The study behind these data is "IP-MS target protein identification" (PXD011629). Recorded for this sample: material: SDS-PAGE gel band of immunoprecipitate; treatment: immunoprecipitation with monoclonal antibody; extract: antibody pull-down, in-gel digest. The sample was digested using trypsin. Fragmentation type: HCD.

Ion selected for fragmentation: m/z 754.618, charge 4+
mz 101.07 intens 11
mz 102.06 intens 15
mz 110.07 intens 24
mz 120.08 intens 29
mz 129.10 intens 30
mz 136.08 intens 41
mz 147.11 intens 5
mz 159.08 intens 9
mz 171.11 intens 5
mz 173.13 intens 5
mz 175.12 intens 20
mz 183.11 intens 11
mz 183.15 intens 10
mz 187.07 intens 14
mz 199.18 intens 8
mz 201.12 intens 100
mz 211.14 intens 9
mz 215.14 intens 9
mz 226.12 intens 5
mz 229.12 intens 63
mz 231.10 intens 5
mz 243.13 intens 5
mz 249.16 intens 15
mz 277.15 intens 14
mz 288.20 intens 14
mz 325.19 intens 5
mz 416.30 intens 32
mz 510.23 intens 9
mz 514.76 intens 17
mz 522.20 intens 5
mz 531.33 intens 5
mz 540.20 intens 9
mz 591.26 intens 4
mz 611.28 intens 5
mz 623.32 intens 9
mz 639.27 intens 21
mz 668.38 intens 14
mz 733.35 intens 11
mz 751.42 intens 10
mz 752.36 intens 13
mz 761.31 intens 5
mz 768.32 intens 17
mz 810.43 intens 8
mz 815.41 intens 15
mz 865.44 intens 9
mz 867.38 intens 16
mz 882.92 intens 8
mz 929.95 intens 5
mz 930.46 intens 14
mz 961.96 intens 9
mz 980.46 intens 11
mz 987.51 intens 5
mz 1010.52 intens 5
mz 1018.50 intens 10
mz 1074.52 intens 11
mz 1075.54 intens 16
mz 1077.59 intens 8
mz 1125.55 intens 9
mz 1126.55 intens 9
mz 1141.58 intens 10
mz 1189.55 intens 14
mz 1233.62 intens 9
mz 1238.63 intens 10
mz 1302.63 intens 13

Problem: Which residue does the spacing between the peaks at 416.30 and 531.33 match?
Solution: The observed gap, 115.03, agrees with the residue mass of aspartate (D), 115.03.

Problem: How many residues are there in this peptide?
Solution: Residue count: 26.

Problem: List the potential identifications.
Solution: VEESGEHVILGTGELYLDC[Carbamidomethyl]VM[Oxidation]HDLRK
Posterior probability: 99%

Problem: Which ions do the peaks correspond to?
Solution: 147.11 [y1]; 416.30 [y3]; 531.33 [y4]; 668.38 [y5]; 815.41 [y6]; 1074.52 [y8]; 1189.55 [y9]; 1302.63 [y10]; 733.35 [y11++]; 882.92 [y14++]; 961.96 [y16++]; 1018.50 [y17++]; 229.12 [b2]; 768.32 [b7]; 867.38 [b8]; 980.46 [b9]; 129.10 [y1-H2O]; 751.42 [y6-CH4SO]; 1010.52 [y8-CH4SO]; 1125.55 [y9-CH4SO]; 1238.63 [y10-CH4SO]; 929.95 [y16-CH4SO++]; 1075.54 [b10-H2O]; 1233.62 [b12-H2O]; 201.12 [a2]; 159.08 [internal-GT]; 171.11 [internal-LG]; 187.07 [internal-GE]; 215.14 [internal-EL-CO]; 243.13 [internal-EL]; 249.16 [internal-LY-CO]; 277.15 [internal-LY]; 102.06 [imm(E)]; 110.07 [imm(H)]; 136.08 [imm(Y)]; 1126.55 [y9-CH4SO iso1]